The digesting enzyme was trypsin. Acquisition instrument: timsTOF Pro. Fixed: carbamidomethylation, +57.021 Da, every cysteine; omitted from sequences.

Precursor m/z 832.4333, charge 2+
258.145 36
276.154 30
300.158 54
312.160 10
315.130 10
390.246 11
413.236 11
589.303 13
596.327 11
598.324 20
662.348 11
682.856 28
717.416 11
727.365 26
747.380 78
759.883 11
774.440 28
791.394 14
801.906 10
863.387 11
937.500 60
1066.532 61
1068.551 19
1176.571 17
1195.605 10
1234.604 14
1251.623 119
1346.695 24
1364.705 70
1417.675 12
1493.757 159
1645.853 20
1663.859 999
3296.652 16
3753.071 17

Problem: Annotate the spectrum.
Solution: 276.15 -> y2 | 717.42 -> y6 | 774.44 -> y7 | 937.50 -> y8 | 1066.53 -> y9 | 1251.62 -> y11 | 1364.71 -> y12 | 682.86 -> y12(2+) | 1493.76 -> y13 | 747.38 -> y13(2+) | 300.16 -> b3 | 413.24 -> b4 | 598.32 -> b6 | 727.37 -> b7 | 258.15 -> y2-H2O | 1176.57 -> y10-H2O | 1234.60 -> y11-NH3 | 1346.70 -> y12-H2O | 1663.86 -> precursor | 315.13 -> internal GQE

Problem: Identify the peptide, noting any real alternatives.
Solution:
* AVELGQEYGKEALEK (99%)